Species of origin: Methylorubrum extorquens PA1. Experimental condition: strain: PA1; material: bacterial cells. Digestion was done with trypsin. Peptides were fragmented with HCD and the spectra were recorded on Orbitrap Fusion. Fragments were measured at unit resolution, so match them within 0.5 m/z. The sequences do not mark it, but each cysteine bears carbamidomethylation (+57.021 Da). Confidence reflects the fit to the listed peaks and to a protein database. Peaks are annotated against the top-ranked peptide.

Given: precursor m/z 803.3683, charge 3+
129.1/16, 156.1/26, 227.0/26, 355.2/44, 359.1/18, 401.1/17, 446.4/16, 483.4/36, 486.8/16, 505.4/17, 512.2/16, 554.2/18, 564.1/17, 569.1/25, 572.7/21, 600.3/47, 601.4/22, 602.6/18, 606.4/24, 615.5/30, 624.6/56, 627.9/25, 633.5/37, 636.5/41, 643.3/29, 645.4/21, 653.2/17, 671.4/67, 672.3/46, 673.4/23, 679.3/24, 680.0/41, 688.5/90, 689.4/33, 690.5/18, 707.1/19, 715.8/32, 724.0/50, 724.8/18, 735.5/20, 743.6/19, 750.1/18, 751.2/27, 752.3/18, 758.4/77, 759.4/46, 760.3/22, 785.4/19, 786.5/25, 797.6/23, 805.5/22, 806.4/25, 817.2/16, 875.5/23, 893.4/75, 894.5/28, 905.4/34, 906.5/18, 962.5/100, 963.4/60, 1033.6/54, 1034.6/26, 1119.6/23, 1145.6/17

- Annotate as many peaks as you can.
  y1	156.1
y4	401.1
b4	505.4
y5-17	512.2
y6	600.3
y6 13C	601.4
b5	606.4
b11-18^2+	615.5
b11^2+	624.6
y13^2+	645.4
y7	671.4
b12^2+	688.5
b13^2+ or y21^3+	724.0
b6	735.5
b14-18^2+	743.6
y8	758.4
y8 13C	759.4
p-18^3+	797.6
b7	806.4
b8-18	875.5
b8	893.4
b8 13C	894.5
y9	905.4
y9 13C	906.5
y10	962.5
y10 13C	963.4
y11	1033.6
y11 13C	1034.6
b10	1119.6

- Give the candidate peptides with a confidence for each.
  1. (-17.03)-QKHQTEASPEQQAGFSAAQTSGH - 0.99

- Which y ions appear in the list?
  y1, y4, y6, y7, y8, y9, y10, y11 and y13.

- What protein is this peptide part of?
  DUF1244 domain-containing protein (KEC54_15450, A0AAX3W9R0), residues 84 to 106.

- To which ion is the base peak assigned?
  Ion: y10. m/z: 962.5. Corresponds to the last 10 residues (GFSAAQTSGH), charge 1+.

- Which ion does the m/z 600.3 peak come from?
  That peak, m/z 600.3, is y6: the last 6 residues (AQTSGH), charge 1+.